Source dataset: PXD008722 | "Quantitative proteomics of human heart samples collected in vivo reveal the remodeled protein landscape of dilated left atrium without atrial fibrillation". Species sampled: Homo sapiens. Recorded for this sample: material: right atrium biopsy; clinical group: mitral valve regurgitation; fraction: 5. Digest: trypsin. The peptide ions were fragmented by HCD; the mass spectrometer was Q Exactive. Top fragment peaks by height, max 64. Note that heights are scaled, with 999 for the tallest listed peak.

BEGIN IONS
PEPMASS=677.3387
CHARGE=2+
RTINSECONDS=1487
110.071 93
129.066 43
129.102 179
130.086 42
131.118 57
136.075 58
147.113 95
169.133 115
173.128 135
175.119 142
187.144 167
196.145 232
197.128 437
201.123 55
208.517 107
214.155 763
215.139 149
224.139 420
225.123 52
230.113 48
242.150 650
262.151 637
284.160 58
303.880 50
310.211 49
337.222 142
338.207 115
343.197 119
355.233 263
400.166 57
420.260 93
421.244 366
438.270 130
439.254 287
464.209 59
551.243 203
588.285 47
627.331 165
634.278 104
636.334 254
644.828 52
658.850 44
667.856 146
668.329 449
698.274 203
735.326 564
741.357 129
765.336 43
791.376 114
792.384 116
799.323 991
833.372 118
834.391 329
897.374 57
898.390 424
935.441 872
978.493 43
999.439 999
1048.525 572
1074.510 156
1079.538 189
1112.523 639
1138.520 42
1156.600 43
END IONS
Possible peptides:
#1 QLITVTM[+15.9949]SSDSR (99%)
Modified residues: oxidation on M7; Elemental formula: C54H96N16O22S; Mass error: +1.7 ppm; Matched intensity: 77%; Cleavages seen: 9 of 11; Observed mass: 1352.663 Da; Stretches of unproven order: Q1-L2, S9-D10
Labelled peaks: 173.128 int TV-CO | 175.119 y1 | 187.144 int IT-CO | 197.128 int IT-H2O | 201.123 int TV | 214.155 a2 | 215.139 int IT | 224.139 b2-H2O | 225.123 b2-NH3 | 242.150 b2 | 262.151 y2 | 337.222 b3-H2O | 338.207 b3-NH3 | 355.233 b3 | 400.166 y7++ | 438.270 b4-H2O | 439.254 b4-NH3 | 464.209 y4 | 551.243 y5 | 634.278 y6-CH4SO | 668.329 parent-H2O++ | 698.274 y6 | 735.326 y7-CH4SO | 799.323 y7 | 834.391 y8-CH4SO | 898.390 y8 | 935.441 y9-CH4SO | 999.439 y9 | 1048.525 y10-CH4SO | 1074.510 b10-H2O | 1112.523 y10